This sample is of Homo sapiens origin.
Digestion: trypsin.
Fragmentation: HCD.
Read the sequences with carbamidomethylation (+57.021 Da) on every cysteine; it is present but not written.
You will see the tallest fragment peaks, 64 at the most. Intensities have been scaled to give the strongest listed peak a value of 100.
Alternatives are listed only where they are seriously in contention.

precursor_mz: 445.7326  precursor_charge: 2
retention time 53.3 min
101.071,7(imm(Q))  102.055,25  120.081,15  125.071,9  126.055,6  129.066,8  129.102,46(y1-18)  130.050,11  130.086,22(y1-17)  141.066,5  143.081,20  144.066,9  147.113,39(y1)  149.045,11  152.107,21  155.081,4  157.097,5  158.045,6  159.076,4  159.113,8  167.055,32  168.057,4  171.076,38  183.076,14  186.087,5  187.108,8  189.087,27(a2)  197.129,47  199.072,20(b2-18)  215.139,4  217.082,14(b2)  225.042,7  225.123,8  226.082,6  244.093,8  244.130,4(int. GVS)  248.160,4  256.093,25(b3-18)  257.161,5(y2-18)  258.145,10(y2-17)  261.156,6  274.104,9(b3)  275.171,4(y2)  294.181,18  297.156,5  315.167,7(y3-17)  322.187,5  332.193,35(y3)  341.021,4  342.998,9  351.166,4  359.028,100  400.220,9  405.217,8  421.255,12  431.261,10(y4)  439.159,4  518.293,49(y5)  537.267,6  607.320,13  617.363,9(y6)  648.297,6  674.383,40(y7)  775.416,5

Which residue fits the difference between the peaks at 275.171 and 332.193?
Difference 57.022, in line with glycine (G) (residue mass 57.021).

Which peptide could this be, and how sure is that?
N[Deamidated]TGVSVGQK, probability 99%

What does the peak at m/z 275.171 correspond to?
mz=275.171; ion=y2; description=the last 2 residues (QK), charge 1+

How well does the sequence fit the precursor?
By calculation the m/z is 445.7325, which means an error of +0.2 ppm.

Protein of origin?
Opioid-binding protein/cell adhesion molecule (OPCML, Q14982), residues 231 to 239.

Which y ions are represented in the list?
y1, y2, y3, y4, y5, y6 and y7.